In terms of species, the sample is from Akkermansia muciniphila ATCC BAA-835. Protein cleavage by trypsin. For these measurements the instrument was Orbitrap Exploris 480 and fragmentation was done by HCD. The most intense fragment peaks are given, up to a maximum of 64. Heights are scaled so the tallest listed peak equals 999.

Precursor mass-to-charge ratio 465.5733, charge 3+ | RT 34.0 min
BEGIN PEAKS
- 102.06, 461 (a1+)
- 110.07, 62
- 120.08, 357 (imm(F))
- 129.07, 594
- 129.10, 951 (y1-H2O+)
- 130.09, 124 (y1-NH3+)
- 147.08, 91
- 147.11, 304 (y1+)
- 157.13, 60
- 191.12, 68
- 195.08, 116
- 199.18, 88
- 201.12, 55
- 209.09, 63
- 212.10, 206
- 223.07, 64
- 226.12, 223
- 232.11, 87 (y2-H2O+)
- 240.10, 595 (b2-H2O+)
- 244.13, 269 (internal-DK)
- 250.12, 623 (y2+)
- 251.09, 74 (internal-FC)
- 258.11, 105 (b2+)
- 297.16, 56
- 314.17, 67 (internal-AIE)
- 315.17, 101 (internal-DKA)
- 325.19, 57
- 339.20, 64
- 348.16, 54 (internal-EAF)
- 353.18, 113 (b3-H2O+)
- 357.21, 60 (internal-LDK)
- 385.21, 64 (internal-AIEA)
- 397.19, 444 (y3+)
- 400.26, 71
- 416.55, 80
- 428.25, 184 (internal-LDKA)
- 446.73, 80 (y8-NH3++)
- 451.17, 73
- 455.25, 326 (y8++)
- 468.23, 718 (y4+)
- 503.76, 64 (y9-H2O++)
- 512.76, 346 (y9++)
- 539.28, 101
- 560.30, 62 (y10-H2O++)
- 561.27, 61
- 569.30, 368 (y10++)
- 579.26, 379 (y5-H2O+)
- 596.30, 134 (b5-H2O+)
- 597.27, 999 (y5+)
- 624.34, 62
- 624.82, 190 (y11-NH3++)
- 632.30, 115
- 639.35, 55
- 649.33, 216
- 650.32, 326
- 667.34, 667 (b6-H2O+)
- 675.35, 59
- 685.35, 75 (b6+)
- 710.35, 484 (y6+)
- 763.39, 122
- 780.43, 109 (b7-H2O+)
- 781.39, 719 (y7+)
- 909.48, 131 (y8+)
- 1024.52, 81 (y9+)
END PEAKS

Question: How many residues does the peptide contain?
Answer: Length: 12 residues.

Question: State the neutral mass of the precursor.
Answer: First m/z − 1.00728, then × 3: 1393.698 Da.

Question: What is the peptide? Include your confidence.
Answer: EQLDKAIEAFCK (confidence 0.99)